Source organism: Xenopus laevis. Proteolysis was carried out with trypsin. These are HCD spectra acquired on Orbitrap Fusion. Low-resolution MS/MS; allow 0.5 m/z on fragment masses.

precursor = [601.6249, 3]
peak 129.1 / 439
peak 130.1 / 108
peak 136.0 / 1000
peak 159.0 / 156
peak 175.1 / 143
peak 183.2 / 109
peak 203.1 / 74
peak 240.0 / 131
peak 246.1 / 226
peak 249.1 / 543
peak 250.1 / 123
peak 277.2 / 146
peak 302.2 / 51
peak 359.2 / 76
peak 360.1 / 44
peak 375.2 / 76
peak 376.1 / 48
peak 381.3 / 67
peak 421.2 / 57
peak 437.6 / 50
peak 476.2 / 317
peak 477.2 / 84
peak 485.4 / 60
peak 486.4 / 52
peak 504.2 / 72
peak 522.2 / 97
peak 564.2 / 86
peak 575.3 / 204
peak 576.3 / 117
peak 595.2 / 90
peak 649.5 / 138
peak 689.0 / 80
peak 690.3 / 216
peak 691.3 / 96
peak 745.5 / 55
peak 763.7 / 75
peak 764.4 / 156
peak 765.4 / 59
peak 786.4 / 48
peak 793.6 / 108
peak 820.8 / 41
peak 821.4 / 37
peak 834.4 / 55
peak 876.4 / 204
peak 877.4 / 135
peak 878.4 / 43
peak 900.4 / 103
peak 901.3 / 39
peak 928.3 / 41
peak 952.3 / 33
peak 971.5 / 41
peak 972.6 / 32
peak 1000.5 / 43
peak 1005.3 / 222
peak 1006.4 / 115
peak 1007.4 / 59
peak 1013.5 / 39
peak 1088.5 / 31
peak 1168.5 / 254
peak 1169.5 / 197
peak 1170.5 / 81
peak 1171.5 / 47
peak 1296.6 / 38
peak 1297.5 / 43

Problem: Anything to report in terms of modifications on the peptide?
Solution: None.

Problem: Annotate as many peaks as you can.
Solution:
- 136.0: immonium Y
- 159.0: immonium W
- 175.1: y1
- 246.1: y2
- 249.1: a2
- 277.2: b2
- 375.2: y3
- 476.2: y4
- 477.2: y4 13C
- 575.3: y5
- 690.3: y6
- 691.3: y6 13C
- 763.7: y12^2+
- 876.4: y7
- 877.4: y7 13C
- 1005.3: y8
- 1006.4: y8 13C
- 1168.5: y9
- 1169.5: y9 13C
- 1296.6: y10

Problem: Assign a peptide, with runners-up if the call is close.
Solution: YLTEKYEWDVTEAR
Reliability: 99%
Other possibilities: none

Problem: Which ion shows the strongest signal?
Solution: Identity of m/z 136.0: immonium Y - the immonium ion of tyrosine.

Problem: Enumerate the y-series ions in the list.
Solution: y1, y2, y3, y4, y5, y6, y7, y8, y9, y10 and y12.

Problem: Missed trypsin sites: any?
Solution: Cleavage did not occur after K5; the total is 1.

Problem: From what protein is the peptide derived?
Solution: Elongation factor 2 (eef2.S, A0A8J0UBF2), residues 634 to 647; the same sequence is also encoded elsewhere (other genes: 1).